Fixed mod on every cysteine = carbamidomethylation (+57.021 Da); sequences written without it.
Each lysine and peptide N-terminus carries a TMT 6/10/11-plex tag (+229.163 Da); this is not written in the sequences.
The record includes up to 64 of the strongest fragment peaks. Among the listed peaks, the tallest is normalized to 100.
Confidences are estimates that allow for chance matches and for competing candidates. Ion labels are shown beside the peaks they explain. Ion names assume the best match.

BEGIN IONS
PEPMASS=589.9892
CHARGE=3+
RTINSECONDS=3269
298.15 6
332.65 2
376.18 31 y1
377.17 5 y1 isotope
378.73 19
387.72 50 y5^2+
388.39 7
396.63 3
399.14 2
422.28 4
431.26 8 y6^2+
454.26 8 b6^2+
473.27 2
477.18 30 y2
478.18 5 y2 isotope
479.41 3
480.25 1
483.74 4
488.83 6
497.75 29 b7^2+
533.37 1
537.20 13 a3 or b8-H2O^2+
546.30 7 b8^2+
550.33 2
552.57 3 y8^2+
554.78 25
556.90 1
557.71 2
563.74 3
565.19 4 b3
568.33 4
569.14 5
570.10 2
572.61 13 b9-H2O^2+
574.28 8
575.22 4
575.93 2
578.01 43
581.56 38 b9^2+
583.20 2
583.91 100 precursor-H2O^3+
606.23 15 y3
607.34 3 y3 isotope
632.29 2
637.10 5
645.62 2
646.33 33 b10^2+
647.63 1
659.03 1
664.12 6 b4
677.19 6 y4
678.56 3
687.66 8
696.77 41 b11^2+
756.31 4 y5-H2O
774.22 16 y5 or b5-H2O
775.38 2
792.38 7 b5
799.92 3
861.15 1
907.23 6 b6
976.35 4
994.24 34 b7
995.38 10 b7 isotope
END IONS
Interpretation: ATYVQDSPAETK
Match probability: 99%
Chemical formula: C72[13C]8H128N16[15N]2O26
Calculated mass: 1766.9456 Da
Precursor error: +0.1 ppm
Bonds covered: 9 of 11
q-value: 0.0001
Protein: Gamma-aminobutyric acid receptor subunit alpha-3 (Gabra3, P26049)
Residues: 436-447
Protein's organism: Mus musculus
Precursor neutral mass: 1766.946 Da

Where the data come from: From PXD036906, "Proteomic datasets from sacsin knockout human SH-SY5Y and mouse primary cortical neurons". organism=Mus musculus. The enzyme used for digestion was trypsin. Fragmentation was carried out by CID. Fragment masses are of low resolution, good to about 0.5 m/z.